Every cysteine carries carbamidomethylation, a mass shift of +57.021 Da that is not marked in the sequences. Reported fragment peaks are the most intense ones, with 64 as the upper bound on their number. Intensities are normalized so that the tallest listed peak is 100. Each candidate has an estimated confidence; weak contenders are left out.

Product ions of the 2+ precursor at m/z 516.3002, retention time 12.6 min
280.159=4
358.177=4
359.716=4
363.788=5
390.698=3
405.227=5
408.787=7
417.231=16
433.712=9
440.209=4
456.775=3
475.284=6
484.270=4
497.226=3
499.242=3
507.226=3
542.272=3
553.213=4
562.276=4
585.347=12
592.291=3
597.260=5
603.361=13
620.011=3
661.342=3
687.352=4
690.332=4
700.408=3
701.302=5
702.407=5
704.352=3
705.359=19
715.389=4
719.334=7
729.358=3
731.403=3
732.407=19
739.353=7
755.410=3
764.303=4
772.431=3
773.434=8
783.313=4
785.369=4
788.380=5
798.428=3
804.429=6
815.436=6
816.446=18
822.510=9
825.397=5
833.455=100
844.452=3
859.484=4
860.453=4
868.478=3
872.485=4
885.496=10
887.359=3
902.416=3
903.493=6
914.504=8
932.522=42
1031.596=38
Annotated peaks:
417.231 y_7 2+
585.347 y_5
603.361 b_5
700.408 b_6
715.389 y_6-NH3
732.407 y_6
815.436 y_7-H2O
833.455 y_7
914.504 y_8-H2O
932.522 y_8
1031.596 prec
Ranking: {"VVTFRPGQK": "confident, 99%"}
PTMs: none
Chemical formula: C47H78N14O12
Precursor error: -6.3 ppm
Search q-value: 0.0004

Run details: Digestion protease: trypsin. Run on timsTOF Pro.